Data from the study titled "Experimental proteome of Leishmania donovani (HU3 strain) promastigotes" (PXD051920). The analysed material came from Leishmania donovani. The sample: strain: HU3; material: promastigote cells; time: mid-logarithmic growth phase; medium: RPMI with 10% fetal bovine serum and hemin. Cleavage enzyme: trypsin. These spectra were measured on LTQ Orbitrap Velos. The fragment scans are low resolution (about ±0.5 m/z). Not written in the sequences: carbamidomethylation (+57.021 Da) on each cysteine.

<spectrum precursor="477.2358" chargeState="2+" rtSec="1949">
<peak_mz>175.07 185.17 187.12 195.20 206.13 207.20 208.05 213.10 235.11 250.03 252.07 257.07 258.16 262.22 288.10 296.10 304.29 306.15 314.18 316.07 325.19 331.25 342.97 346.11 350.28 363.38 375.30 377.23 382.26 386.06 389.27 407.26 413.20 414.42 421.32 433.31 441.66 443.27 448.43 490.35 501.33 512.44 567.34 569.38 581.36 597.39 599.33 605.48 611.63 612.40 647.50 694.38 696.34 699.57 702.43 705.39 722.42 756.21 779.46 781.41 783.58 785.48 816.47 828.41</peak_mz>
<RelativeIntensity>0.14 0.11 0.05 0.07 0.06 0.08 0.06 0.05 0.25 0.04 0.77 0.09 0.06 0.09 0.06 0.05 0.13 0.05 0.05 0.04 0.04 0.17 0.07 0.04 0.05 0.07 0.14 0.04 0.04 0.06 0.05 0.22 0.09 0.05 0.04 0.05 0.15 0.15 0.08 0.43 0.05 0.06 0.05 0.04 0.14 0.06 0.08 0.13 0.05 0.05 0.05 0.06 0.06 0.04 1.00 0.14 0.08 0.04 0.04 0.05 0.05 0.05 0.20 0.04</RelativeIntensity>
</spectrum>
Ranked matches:
1. HNPDFPAR, 0.99
Calculated mass: 952.4515 Da
Mass error: +5.8 ppm
Explained intensity: 45%
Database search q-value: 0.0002
Observed mass: 952.457 Da
Explained peaks:
175.07  y1
235.11  b2-NH3
252.07  b2
331.25  b3-H2O
490.35  y4
605.48  y5
702.43  y6
779.46  b7
816.47  y7